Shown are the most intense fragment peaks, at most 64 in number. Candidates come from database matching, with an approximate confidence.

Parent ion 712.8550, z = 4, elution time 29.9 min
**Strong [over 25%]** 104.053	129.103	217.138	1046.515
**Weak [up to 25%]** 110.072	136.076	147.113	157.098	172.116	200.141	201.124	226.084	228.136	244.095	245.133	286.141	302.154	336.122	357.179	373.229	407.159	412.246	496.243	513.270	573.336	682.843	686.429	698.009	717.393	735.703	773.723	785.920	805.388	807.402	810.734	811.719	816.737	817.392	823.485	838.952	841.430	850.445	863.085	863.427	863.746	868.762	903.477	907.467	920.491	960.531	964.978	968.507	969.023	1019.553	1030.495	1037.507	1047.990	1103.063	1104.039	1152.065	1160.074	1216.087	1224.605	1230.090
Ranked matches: {"MLGVENLYDDQHMQLTHHLNQALK": "confident, 99%"}
Modifications: none; Monoisotopic mass: 2847.3796 Da; Matched intensity: 70%; Bond coverage: 16 of 23; Protein match: Protein translocase subunit SecA (secA, A0A1M6BYY3); Observed mass: 2847.391 Da; Order not fixed by the main ion series: M1-L2, D10-Q11, M13-T16, N20-A22
Peak labels: 217.138 a2, 1046.515 y17++, 129.103 y1-H2O, 104.053 immonium M, 245.133 b2, 964.978 y16++, 302.154 b3, 157.098 internal GV, 698.009 y17+++, 1103.063 y18++, 244.095 internal EN, 907.467 y15++, 816.737 y20+++, 1160.074 y19++, 823.485 y7, 868.762 y22+++, 1224.605 y20++, 785.920 y13++, 136.076 immonium Y, 773.723 y19+++, 147.113 y1, 1216.087 y20-NH3++, 110.072 immonium H, 686.429 y6, 863.746 b22+++, 841.430 y14-NH3++, 412.246 y7++, 717.393 y12++, 200.141 internal NL-CO, 735.703 y18+++, 1037.507 y17-H2O++, 286.141 internal GVE, 573.336 y5, 226.084 internal EN-H2O, 960.531 y8, 228.136 internal NL, 357.179 internal ENL

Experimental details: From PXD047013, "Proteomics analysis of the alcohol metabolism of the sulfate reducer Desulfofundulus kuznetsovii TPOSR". Sampled organism(s): Desulfofundulus sp. TPOSR. Conditions of this sample: strain: TPOSR (DSM 110707); genome: GCF_011393055.1; material: cells; treatment: lactate (20 mM) as electron donor; time: mid-exponential phase. The proteins were cleaved with trypsin. Spectra were acquired by HCD fragmentation; the instrument was Orbitrap Exploris 480.